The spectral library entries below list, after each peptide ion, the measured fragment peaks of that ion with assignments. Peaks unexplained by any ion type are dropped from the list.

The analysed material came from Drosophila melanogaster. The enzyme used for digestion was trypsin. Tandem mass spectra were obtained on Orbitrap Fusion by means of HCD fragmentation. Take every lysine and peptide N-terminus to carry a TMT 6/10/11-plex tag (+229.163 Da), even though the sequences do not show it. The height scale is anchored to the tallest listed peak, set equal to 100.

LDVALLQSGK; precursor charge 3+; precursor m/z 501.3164
1) 217.152; 2 (y(2)²⁺)
2) 230.170; 11 (cleaved tag)
3) 242.150; 4 (internal-LQ)
4) 260.668; 1 (y(3)²⁺)
5) 315.259; 2 (a(1))
6) 315.692; 8 (y(4)-H2O²⁺)
7) 343.254; 4 (b(1))
8) 376.275; 10 (y(1))
9) 433.297; 35 (y(2))
10) 458.281; 24 (b(2))
11) 520.329; 58 (y(3))
12) 529.354; 4 (a(3))
13) 557.349; 33 (b(3))
14) 600.392; 7 (a(4))
15) 628.386; 100 (b(4))
16) 630.378; 5 (y(4)-H2O)
17) 631.360; 16 (y(4)-NH3)
18) 648.388; 24 (y(4))
19) 713.476; 10 (a(5))
20) 741.471; 65 (b(5))
21) 761.472; 4 (y(5))
22) 826.561; 1 (a(6))
23) 854.555; 8 (b(6))
Reliability: very high, 99%

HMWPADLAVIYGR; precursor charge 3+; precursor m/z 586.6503
1) 136.076; 6 (imm Y)
2) 141.102; 10 (internal-PA-CO)
3) 143.118; 3 (internal-AV-CO)
4) 158.092; 6 (y(1)-NH3)
5) 159.092; 38 (imm W)
6) 169.097; 10 (internal-PA)
7) 171.113; 3 (internal-AV)
8) 175.119; 14 (y(1))
9) 185.128; 3 (internal-LA)
10) 201.123; 5 (internal-DL-CO)
11) 215.114; 8 (y(2)-NH3)
12) 229.118; 5 (internal-DL)
13) 230.170; 27 (cleaved tag)
14) 232.140; 7 (y(2))
15) 284.124; 69 (internal-PAD)
16) 284.196; 8 (internal-LAV)
17) 300.155; 9 (internal-ADL)
18) 339.234; 11 (a(1))
19) 342.678; 22 (b(3)²⁺)
20) 367.229; 72 (b(1))
21) 378.177; 19 (y(3)-NH3)
22) 391.204; 31 (b(4)²⁺)
23) 395.203; 25 (y(3))
24) 397.208; 6 (internal-PADL)
25) 399.223; 6 (internal-DLAV)
26) 426.723; 3 (b(5)²⁺)
27) 468.245; 8 (internal-PADLA)
28) 470.203; 4 (internal-WPAD)
29) 470.275; 13 (a(2))
30) 484.236; 35 (b(6)²⁺)
31) 491.261; 5 (y(4)-NH3)
32) 498.269; 100 (b(2))
33) 508.287; 45 (y(4))
34) 567.314; 3 (internal-PADLAV)
35) 607.356; 58 (y(5))
36) 656.354; 26 (a(3))
37) 678.393; 64 (y(6))
38) 684.348; 80 (b(3))
39) 791.477; 35 (y(7))
40) 852.438; 3 (b(5))
41) 906.504; 41 (y(8))
42) 967.465; 29 (b(6))
43) 977.541; 26 (y(9))
44) 1074.593; 23 (y(10))
Reliability: very high, 99%

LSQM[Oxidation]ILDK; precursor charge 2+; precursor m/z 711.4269
1) 230.170; 48 (cleaved tag)
2) 315.259; 8 (a(1))
3) 343.254; 12 (b(1))
4) 376.275; 32 (y(1))
5) 402.291; 2 (a(2))
6) 430.286; 7 (b(2))
7) 491.302; 7 (y(2))
8) 530.350; 5 (a(3))
9) 558.345; 8 (b(3))
10) 604.387; 9 (y(3))
11) 641.382; 7 (b(4)-CH4SO)
12) 679.427; 100 (p-CH4SO²⁺)
13) 705.380; 2 (b(4))
14) 717.470; 5 (y(4))
15) 754.466; 6 (b(5)-CH4SO)
16) 800.508; 7 (y(5)-CH4SO)
17) 867.550; 4 (b(6)-CH4SO)
18) 928.567; 3 (y(6)-CH4SO)
19) 982.577; 12 (b(7)-CH4SO)
20) 1015.598; 11 (y(7)-CH4SO)
Reliability: very high, 99%

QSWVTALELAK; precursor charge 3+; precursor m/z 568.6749
1) 145.097; 2 (internal-TA-CO)
2) 155.081; 1 (internal-TA-H2O)
3) 157.133; 6 (internal-AL-CO)
4) 159.092; 5 (imm W)
5) 173.092; 4 (internal-TA)
6) 183.113; 7 (internal-VT-H2O)
7) 185.128; 5 (internal-AL)
8) 201.123; 2 (internal-VT)
9) 215.139; 8 (internal-LE-CO)
10) 230.170; 19 (cleaved tag)
11) 243.134; 9 (internal-LE)
12) 286.176; 2 (internal-TAL)
13) 314.171; 2 (internal-ALE)
14) 330.233; 3 (a(1))
15) 358.228; 10 (b(1))
16) 376.275; 63 (y(1))
17) 427.250; 2 (b(2)-H2O)
18) 445.260; 20 (b(2))
19) 447.312; 100 (y(2))
20) 560.396; 58 (y(3))
21) 603.345; 9 (a(3))
22) 613.329; 6 (b(3)-H2O)
23) 631.339; 57 (b(3))
24) 671.428; 10 (y(4)-H2O)
25) 689.439; 41 (y(4))
26) 702.413; 5 (a(4))
27) 730.408; 35 (b(4))
28) 802.523; 12 (y(5))
29) 803.461; 2 (a(5))
30) 813.445; 37 (b(5)-H2O)
31) 831.456; 31 (b(5))
32) 873.561; 4 (y(6))
33) 874.498; 5 (a(6))
34) 884.482; 12 (b(6)-H2O)
35) 902.493; 48 (b(6))
36) 974.607; 3 (y(7))
37) 987.583; 1 (a(7))
38) 1015.576; 10 (b(7))
39) 1144.618; 11 (b(8))
Reliability: very high, 99%

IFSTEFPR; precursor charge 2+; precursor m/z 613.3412
1) 120.081; 29 (imm F)
2) 158.093; 9 (y(1)-NH3)
3) 175.119; 26 (y(1))
4) 230.170; 100 (cleaved tag)
5) 231.098; 3 (internal-TE)
6) 255.145; 69 (y(2)-NH3)
7) 272.172; 28 (y(2))
8) 300.119; 3 (internal-STE-H2O)
9) 315.260; 38 (a(1))
10) 318.130; 2 (internal-STE)
11) 343.255; 45 (b(1))
12) 402.214; 15 (y(3)-NH3)
13) 419.241; 46 (y(3))
14) 462.329; 4 (a(2))
15) 465.199; 5 (internal-FSTE)
16) 490.324; 18 (b(2))
17) 548.284; 4 (y(4))
18) 549.361; 2 (a(3))
19) 559.345; 4 (b(3)-H2O)
20) 577.356; 17 (b(3))
21) 604.339; 5 (p-H2O²⁺)
22) 649.332; 5 (y(5))
23) 650.409; 6 (a(4))
24) 660.393; 13 (b(4)-H2O)
25) 678.404; 22 (b(4))
26) 736.364; 14 (y(6))
27) 779.452; 20 (a(5))
28) 789.436; 9 (b(5)-H2O)
29) 807.447; 72 (b(5))
30) 883.434; 42 (y(7))
31) 926.521; 10 (a(6))
32) 954.516; 18 (b(6))
Reliability: very high, 99%